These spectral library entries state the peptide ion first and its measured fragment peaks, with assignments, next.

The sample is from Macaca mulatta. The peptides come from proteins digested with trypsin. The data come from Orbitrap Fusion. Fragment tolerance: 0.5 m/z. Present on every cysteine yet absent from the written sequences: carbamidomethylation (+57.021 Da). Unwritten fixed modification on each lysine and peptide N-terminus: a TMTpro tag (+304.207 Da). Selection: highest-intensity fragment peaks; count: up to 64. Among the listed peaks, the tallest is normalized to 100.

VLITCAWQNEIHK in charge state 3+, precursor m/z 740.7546
294.70 7 y2²⁺
391.80 6
404.30 11 b1
451.31 47 y1
452.25 6 y1 M+1
472.75 8
517.34 12 b2
528.24 6
570.31 7 y2-H2O
588.38 100 y2
589.34 20 y2 M+1
629.78 8 y7²⁺ or b8-H2O²⁺
630.47 27 b3
695.87 8 b9²⁺
696.34 5
701.41 22 y3
702.44 8 y3 M+1
729.01 6
729.36 10
731.44 9 b4
732.45 6
734.65 8
735.04 15 prec-H2O³⁺
735.42 8
760.32 37 b10²⁺
760.84 34
761.39 12
795.92 8 y10²⁺
796.34 5
830.42 8 y4
852.33 5 y11²⁺
885.48 20 b12²⁺
885.98 29
886.49 10
886.96 5
891.41 8 b5
908.97 8
909.43 14 y12²⁺
909.97 7
944.50 18 y5
962.52 42 b6
963.56 14 b6 M+1
996.03 8
1022.06 5
1022.56 8
1024.58 8
1029.48 6
1030.01 14
1030.56 32
1031.08 29
1031.57 16
1032.07 15
1032.52 17
1033.02 37
1033.53 27
1034.03 12
1034.70 14
1148.64 22 b7
1149.65 10 b7 M+1
1276.64 11 b8
1277.68 7 b8 M+1
1519.72 7 b10
1632.98 5 b11
1633.85 10
Match confidence: very strong, 99%